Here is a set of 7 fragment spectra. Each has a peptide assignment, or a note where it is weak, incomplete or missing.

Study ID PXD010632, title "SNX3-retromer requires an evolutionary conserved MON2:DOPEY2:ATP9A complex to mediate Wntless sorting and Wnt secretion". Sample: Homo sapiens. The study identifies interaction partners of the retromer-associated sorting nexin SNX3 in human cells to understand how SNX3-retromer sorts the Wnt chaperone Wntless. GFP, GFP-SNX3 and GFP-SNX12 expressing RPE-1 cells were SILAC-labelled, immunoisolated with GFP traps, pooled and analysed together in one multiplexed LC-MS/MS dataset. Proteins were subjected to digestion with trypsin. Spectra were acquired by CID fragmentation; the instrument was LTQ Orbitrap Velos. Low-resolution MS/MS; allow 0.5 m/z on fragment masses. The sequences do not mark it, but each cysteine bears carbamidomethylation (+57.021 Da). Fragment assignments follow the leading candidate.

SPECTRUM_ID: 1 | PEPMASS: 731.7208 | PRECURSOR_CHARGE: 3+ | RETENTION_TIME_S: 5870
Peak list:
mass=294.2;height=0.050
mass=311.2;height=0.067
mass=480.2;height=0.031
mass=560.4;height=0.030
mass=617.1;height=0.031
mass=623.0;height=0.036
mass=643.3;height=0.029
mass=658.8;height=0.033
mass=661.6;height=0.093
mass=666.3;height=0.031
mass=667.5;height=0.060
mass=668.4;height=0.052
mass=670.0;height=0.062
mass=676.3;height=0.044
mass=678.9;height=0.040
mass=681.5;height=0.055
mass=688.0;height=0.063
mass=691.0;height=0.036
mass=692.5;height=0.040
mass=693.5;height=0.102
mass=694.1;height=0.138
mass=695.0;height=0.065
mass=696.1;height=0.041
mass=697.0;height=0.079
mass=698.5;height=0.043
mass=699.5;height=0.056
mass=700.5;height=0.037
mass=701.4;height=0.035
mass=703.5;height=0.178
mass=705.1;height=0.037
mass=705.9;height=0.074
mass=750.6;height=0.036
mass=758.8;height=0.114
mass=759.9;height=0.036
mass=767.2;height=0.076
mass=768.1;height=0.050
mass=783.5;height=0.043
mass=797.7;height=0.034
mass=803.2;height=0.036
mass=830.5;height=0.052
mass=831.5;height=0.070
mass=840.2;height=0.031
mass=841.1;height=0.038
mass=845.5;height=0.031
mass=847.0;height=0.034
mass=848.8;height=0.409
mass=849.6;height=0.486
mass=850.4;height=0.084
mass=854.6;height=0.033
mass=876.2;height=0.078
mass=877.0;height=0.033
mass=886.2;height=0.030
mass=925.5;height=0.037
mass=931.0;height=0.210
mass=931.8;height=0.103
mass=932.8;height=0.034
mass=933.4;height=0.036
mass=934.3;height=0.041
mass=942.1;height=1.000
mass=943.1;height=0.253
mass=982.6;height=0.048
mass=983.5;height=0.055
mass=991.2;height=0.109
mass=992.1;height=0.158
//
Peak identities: y15^2 at 942.1, y14^2 at 848.8, y12^2 at 703.5, y13-H2O^2 or y13-NH3^2 at 758.8, y16^3 at 661.6, b3 at 311.2, y5 at 699.5
Call: NPVWYQALTHGLNEEQR(+6)K(+4) - 0.99
Mods: a heavy SILAC label on R17 and a SILAC label on K18; Bond coverage: 5 of 17; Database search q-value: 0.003; Observed mass: 2192.141 Da; Order not fixed by the main ion series: N1-P2, Y5-Q6, A7-N13, E14-K18

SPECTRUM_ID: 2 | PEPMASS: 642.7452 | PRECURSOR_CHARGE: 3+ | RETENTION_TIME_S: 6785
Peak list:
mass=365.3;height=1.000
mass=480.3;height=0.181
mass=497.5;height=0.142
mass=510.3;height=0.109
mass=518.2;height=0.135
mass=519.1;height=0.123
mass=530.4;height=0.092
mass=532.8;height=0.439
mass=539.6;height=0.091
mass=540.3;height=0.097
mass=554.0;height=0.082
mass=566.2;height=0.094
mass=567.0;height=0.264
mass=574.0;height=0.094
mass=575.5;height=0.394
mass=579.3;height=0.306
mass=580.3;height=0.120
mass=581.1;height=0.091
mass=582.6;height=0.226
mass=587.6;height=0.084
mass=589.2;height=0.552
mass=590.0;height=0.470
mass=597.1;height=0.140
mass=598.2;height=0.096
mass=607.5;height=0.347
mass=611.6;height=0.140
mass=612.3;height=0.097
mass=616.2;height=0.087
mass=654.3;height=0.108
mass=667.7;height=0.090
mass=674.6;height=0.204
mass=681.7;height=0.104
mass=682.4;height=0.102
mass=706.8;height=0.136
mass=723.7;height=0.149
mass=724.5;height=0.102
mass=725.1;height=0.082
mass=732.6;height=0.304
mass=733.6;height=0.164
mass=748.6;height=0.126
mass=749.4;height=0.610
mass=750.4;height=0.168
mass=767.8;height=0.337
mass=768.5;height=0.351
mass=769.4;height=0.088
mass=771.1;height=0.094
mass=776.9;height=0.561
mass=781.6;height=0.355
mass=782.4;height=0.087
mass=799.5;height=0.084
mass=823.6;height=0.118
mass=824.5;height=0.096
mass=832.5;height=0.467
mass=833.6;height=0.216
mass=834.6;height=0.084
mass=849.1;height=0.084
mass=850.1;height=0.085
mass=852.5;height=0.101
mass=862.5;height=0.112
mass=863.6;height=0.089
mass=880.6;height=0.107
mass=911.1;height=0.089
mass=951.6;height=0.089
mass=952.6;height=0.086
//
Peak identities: y3 at 365.3, y7 at 749.4, b11^2 at 589.2, b10^2 at 532.8, b15^2 at 781.6, y5 at 579.3, b13^2 at 674.6, y4 at 480.3, y7 iso1 at 750.4, y5 iso1 at 580.3, y8 at 862.5, b8 at 852.5, b9 at 951.6
Call: LALAHK(+4)TLVLLLGVDPSR(+6) - 0.80
Observed mass: 1925.214 Da

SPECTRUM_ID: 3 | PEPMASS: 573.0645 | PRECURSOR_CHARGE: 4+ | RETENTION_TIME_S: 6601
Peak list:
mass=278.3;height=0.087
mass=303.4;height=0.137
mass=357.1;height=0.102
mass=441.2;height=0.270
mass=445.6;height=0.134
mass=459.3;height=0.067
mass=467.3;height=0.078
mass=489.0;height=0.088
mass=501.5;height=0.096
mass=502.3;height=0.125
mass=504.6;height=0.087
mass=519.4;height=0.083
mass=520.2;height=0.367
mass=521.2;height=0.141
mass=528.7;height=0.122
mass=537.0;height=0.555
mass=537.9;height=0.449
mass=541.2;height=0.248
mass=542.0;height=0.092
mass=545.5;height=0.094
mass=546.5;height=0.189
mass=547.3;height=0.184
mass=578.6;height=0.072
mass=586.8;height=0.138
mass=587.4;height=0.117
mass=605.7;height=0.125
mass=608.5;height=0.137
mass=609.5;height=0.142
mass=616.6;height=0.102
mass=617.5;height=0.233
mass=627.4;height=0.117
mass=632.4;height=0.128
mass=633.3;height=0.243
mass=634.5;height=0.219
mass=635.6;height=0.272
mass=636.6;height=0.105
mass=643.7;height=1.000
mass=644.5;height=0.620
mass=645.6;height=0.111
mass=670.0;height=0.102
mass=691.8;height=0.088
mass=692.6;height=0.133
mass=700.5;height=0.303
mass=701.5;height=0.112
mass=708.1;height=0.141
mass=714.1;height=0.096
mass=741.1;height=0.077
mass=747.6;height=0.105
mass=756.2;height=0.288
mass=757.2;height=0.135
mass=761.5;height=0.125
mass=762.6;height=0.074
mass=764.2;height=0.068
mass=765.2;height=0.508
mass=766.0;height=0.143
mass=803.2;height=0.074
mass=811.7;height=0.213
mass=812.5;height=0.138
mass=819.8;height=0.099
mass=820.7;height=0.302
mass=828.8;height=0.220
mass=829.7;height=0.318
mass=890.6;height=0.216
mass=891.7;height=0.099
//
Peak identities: y10^2 at 643.7, y12^2 at 765.2, b5 at 520.2, y11^2 at 700.5, y3 at 441.2, b6 at 633.3, b8 at 890.6, b5 iso1 at 521.2, y9^2 at 586.8, b7 at 761.5, b9^2 or b5-H2O at 502.3, y4 at 627.4, b8 iso1 at 891.7, y2 at 278.3, y11^3 at 467.3, y5 at 741.1, b7 iso1 at 762.6
Call: K(+4)GGSWIQEINVAEK(+4)NWYPR(+6) - 0.99
Mods: a SILAC label on K1, a SILAC label on K14 and a heavy SILAC label on R19; Bond coverage: 10 of 18; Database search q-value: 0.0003; Observed mass: 2288.229 Da; Order not fixed by the main ion series: K1-W5, V11-K14, P18-R19

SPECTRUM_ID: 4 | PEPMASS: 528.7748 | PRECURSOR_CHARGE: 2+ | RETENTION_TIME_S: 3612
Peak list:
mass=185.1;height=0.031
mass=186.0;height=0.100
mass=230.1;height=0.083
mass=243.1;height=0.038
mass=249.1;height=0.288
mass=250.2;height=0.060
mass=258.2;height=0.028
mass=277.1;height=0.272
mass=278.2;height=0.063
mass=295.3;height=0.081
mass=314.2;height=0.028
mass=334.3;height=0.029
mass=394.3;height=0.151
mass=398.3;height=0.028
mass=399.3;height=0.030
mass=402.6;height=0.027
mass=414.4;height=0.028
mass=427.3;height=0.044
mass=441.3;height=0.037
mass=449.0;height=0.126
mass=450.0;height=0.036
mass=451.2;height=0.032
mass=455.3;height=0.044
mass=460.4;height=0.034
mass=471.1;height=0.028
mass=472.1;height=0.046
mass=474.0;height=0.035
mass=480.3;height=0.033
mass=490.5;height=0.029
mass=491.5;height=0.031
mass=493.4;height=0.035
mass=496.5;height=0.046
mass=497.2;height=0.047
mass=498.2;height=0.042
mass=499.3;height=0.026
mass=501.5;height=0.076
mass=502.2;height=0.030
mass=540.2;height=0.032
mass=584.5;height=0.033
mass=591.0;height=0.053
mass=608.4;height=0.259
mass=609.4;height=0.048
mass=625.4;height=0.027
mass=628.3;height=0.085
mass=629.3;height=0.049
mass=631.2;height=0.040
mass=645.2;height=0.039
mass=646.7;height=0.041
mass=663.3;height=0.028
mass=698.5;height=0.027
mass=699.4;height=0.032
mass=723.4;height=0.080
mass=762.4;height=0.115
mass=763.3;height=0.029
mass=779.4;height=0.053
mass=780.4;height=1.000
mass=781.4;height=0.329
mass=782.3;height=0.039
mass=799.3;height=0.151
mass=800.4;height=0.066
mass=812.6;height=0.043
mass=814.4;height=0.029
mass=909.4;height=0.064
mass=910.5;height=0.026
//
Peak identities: y7 at 780.4, y7 iso1 at 781.4, a2 at 249.1, b2 at 277.1, y5 at 608.4, y3 at 394.3, b4 at 449.0, b7 or y7-H2O at 762.4, y2 at 295.3, y6 at 723.4, y8 at 909.4, y5 iso1 at 609.4, b6-H2O at 645.2, b4 iso1 at 450.0, b3 at 334.3, b6 at 663.3, y8 iso1 at 910.5
Call: FEGDTLVNR(+6) - 0.99
Mods: a heavy SILAC label on R9; Bond coverage: 6 of 8; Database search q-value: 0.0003; Observed mass: 1055.535 Da; Order not fixed by the main ion series: T5-L6, N8-R9

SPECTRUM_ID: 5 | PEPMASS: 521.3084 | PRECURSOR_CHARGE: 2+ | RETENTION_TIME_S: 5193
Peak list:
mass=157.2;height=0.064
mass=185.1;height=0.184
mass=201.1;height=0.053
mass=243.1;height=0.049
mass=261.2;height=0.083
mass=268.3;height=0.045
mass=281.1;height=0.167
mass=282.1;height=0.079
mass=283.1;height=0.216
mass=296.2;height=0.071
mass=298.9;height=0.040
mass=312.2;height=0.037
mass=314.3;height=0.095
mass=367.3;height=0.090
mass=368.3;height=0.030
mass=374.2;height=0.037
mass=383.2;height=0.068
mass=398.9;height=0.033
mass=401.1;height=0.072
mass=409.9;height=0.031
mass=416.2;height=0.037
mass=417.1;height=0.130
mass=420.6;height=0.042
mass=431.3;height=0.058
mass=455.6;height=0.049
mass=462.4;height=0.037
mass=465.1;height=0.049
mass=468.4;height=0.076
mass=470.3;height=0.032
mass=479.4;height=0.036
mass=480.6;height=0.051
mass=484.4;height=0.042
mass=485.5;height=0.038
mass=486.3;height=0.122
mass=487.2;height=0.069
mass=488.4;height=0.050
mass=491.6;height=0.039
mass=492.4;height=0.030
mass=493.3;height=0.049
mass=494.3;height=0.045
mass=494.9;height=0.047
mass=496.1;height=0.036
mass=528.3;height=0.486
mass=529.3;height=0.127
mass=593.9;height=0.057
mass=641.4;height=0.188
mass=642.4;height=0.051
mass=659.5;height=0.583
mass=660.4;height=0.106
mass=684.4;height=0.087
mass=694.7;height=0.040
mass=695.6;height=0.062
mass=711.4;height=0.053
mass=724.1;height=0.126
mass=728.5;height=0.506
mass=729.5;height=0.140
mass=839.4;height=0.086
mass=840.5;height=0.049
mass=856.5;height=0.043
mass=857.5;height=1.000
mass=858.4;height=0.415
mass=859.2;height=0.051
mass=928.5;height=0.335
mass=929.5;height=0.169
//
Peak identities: y7 at 857.5, y6 at 728.5, y4 at 528.3, y7 iso1 at 858.4, y8 at 928.5, y5 at 641.4, b2 at 185.1, y8 iso1 at 929.5, y6 iso1 at 729.5, y4 iso1 at 529.3, a5 at 486.3, b3 at 314.3, y7-H2O at 839.4, b4 at 401.1, b3-H2O at 296.2, b4-H2O at 383.2, a2 at 157.2, y3 at 431.3, y6-NH3 at 711.4, y5 iso1 at 642.4, y2 at 268.3
Call: IAESIPYLK(+8) - 0.99
Mods: a heavy SILAC label on K9; Bond coverage: 7 of 8; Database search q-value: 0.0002; Observed mass: 1040.602 Da; Order not fixed by the main ion series: L8-K9

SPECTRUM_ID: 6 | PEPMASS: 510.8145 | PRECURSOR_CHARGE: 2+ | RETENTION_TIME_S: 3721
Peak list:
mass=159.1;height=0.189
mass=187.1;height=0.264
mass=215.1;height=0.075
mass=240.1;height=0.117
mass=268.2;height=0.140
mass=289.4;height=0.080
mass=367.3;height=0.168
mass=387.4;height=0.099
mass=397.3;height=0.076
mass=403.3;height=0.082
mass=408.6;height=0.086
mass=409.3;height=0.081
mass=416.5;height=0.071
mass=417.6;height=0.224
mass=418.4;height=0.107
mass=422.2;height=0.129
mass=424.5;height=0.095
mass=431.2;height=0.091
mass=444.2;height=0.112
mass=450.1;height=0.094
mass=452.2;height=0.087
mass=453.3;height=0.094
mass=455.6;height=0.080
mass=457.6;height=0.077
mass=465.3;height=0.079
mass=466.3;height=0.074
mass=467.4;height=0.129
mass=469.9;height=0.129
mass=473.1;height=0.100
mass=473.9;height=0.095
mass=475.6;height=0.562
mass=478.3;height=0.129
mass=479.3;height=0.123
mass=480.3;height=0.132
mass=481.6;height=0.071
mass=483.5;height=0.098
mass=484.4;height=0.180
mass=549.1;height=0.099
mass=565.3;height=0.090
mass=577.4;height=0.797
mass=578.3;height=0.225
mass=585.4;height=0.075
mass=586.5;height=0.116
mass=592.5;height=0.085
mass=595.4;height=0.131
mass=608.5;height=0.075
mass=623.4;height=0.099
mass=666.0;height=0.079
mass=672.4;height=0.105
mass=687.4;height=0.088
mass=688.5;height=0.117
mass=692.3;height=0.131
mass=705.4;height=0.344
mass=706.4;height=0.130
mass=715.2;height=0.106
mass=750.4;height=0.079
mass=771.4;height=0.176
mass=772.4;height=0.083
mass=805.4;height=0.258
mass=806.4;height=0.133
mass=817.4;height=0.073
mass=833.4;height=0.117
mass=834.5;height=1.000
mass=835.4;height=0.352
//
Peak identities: y7 at 834.5, y5 at 577.4, y7 iso1 at 835.4, y6 at 705.4, b2 at 187.1, y5 iso1 at 578.3, a2 at 159.1, y3 at 367.3, y2 at 268.2, y4 at 480.3, y6 iso1 at 706.4, y8^2 at 467.4, b4 at 444.2, y5^2 at 289.4, y7-NH3 at 817.4
Call: SVEQPIVLK(+8) - 0.99
Mods: a heavy SILAC label on K9; Bond coverage: 7 of 8; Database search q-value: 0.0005; Observed mass: 1019.614 Da; Order not fixed by the main ion series: L8-K9

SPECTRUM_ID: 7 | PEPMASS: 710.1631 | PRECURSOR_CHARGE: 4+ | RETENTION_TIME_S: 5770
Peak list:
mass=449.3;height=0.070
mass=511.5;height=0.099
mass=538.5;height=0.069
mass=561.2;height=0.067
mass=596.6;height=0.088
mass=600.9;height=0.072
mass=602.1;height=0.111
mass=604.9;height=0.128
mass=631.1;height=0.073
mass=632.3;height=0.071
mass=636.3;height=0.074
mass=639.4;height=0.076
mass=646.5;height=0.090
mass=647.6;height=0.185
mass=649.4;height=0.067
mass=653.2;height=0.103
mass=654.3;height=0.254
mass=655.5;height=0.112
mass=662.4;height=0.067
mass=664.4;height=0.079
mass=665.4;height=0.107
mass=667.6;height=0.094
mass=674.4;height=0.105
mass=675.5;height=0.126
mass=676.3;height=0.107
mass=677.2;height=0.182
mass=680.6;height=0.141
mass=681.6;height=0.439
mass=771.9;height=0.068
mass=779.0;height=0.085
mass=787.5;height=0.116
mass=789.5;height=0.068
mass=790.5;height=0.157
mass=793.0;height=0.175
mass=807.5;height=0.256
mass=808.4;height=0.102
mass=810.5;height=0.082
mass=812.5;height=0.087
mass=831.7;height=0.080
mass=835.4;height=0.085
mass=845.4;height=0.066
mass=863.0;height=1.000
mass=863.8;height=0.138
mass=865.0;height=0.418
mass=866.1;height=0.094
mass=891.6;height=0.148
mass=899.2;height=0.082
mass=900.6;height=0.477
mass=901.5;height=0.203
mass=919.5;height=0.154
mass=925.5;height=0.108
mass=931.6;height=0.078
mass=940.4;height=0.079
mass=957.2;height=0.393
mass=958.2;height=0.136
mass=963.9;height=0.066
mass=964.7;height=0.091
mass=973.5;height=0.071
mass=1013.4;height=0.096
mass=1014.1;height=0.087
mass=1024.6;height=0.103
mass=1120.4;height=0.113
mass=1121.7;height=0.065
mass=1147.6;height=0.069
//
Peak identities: y23^3 at 863.0, y16^2 at 900.6, y15^2 at 865.0, y17^2 at 957.2, y14^2 at 807.5, y6 at 654.3, y21^3 at 793.0, y7 at 790.5, y8 at 919.5, y6 iso1 at 655.5, b8 at 925.5, b18^2 at 1024.6, y18^2 at 1013.4, b7 at 812.5, y6-H2O at 636.3, y11^2 at 631.1, y10 at 1147.6, b14^2 at 789.5
Call: DK(+8)PLK(+8)DVIIADCGK(+8)IEVEK(+8)PFAIAK(+8) - 0.99
Mods: a heavy SILAC label on K2, a heavy SILAC label on K5, a heavy SILAC label on K14, a heavy SILAC label on K19 and a heavy SILAC label on K25; Bond coverage: 12 of 24; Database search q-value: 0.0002; Observed mass: 2836.623 Da; Order not fixed by the main ion series: D1-K2, P3-L4, K5-V7, C12-K14, E16-V17, P20-K25